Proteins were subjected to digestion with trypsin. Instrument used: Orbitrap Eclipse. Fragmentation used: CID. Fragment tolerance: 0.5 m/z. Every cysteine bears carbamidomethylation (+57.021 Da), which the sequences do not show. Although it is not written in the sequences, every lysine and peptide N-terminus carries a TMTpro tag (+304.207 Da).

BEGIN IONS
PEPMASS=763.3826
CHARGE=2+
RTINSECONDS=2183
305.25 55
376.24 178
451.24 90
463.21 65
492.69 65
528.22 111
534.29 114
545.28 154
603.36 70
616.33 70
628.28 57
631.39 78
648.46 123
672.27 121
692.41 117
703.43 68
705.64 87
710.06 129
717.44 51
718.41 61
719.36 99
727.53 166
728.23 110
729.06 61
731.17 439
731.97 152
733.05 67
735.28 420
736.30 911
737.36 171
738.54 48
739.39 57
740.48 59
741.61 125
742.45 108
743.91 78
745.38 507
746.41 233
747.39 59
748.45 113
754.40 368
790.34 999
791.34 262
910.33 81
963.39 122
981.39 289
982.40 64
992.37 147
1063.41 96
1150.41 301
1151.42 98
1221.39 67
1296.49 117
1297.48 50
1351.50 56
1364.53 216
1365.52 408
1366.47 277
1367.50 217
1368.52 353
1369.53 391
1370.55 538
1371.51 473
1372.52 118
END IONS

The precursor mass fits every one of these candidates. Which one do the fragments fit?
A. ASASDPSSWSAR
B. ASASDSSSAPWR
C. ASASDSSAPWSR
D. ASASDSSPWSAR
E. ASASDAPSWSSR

C: ASASDSSAPWSR. Tally of matched b and y ions: 9 for A, 12 for B, 14 for C, 12 for D and 10 for E.

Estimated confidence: 99%
Peak identities: 790.34: y7 | 736.30: b5 | 754.40: precursor-H2O^2 | 1150.41: y11 | 981.39: b8 | 791.34: y7+i | 376.24: b1 | 737.36: b5+i | 545.28: y4 | 992.37: y9 | 963.39: b8-H2O | 534.29: b3 | 528.22: y4-NH3 | 1151.42: y11+i | 1063.41: y10 | 910.33: b7 | 616.33: y5 | 603.36: b4-H2O | 703.43: y6 | 463.21: b2 | 982.40: b8+i | 718.41: b5-H2O | 1351.50: b11